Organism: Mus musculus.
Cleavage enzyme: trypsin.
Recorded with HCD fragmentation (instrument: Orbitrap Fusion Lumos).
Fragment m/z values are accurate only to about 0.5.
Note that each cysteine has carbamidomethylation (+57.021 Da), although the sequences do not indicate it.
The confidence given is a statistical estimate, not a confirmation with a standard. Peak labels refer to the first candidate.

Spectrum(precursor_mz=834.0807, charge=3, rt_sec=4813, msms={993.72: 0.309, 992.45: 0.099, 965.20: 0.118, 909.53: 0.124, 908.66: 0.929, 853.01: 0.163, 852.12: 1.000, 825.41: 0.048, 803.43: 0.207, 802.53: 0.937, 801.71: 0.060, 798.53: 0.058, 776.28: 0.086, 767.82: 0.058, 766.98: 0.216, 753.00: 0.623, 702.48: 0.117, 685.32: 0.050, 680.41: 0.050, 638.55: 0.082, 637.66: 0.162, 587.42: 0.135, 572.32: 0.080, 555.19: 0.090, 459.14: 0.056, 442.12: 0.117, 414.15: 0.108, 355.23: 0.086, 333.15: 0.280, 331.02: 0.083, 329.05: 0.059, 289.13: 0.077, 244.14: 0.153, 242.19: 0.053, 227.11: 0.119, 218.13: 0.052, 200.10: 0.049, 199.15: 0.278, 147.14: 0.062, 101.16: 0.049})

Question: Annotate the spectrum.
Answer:
852.12	y(16)++
802.53	y(15)++
908.66	y(17)++
993.72	y(19)++
333.15	y(3)
199.15	a(2)
766.98	y(14)++
637.66	y(12)++ or y(18)-H2O+++
587.42	y(11)++
227.11	b(2)
965.20	y(18)++
702.48	y(13)++
555.19	b(5)-NH3
355.23	b(3)
776.28	y(7)
572.32	b(5)
798.53	b(7)
685.32	b(6)

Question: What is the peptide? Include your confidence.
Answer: LIQCGLLVAEETPGSRPACDTGR (99%)

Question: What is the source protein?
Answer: Glycerol-3-phosphate acyltransferase 2, mitochondrial (Gpat2, Q14DK4), residues 628 to 650.

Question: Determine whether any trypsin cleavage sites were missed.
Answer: Zero.

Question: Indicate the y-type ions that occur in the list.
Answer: y3, y7, y11, y13, y14, y15, y16, y17, y18 and y19.